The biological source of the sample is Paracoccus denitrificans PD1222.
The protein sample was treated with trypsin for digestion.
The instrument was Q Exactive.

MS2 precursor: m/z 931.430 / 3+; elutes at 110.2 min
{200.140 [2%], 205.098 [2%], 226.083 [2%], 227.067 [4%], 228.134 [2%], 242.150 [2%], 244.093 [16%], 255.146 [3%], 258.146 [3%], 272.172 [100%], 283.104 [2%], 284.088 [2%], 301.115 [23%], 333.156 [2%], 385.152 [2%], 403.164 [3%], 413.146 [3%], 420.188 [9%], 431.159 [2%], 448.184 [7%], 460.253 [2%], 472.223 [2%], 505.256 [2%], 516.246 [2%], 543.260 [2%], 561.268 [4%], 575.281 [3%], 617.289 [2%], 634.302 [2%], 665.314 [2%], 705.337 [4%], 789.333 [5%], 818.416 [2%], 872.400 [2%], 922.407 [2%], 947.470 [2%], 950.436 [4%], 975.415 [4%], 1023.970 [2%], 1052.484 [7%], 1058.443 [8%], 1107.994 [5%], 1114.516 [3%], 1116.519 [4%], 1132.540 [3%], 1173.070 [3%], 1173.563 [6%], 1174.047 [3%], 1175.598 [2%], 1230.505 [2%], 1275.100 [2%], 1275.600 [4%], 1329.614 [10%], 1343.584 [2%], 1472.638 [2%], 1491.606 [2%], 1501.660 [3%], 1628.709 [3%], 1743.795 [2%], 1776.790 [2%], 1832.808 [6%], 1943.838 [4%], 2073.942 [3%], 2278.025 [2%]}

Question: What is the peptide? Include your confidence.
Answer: DQGFLQGFGVELGDPEKWGDETDPR, probability 0.99

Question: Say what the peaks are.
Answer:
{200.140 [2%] [unknown], 205.098 [2%] [int. GF], 226.083 [2%] [b2-H2O], 227.067 [4%] [b2-NH3], 228.134 [2%] [unknown], 242.150 [2%] [int. LQ], 244.093 [16%] [b2], 255.146 [3%] [y2-NH3], 258.146 [3%] [int. EK], 272.172 [100%] [y2], 283.104 [2%] [b3-H2O], 284.088 [2%] [b3-NH3], 301.115 [23%] [b3], 333.156 [2%] [int. QGF], 385.152 [2%] [unknown], 403.164 [3%] [unknown], 413.146 [3%] [unknown], 420.188 [9%] [a4], 431.159 [2%] [b4-NH3], 448.184 [7%] [b4], 460.253 [2%] [unknown], 472.223 [2%] [unknown], 505.256 [2%] [unknown], 516.246 [2%] [unknown], 543.260 [2%] [b5-H2O], 561.268 [4%] [b5], 575.281 [3%] [unknown], 617.289 [2%] [y5], 634.302 [2%] [unknown], 665.314 [2%] [y11++], 705.337 [4%] [unknown], 789.333 [5%] [y7], 818.416 [2%] [unknown], 872.400 [2%] [y15++], 922.407 [2%] [unknown], 947.470 [2%] [unknown], 950.436 [4%] [b9], 975.415 [4%] [y8], 1023.970 [2%] [y18++], 1052.484 [7%] [y19++], 1058.443 [8%] [unknown], 1107.994 [5%] [y20-NH3++], 1114.516 [3%] [unknown], 1116.519 [4%] [y20++], 1132.540 [3%] [unknown], 1173.070 [3%] [y21++], 1173.563 [6%] [y21++ 13C], 1174.047 [3%] [unknown], 1175.598 [2%] [unknown], 1230.505 [2%] [unknown], 1275.100 [2%] [y23++], 1275.600 [4%] [y23++ 13C], 1329.614 [10%] [y11], 1343.584 [2%] [unknown], 1472.638 [2%] [unknown], 1491.606 [2%] [unknown], 1501.660 [3%] [y13], 1628.709 [3%] [unknown], 1743.795 [2%] [y15], 1776.790 [2%] [unknown], 1832.808 [6%] [unknown], 1943.838 [4%] [unknown], 2073.942 [3%] [unknown], 2278.025 [2%] [unknown]}
Likely co-fragmented peptide: SAARPVNDSSEVAQVGTISANGESFIGQQIAEAMQR/4 at m/z 930.46, with 505.256 [y4]; 634.302 [y5]; 705.337 [y6]; 818.416 [y7]; 1114.516 [b11]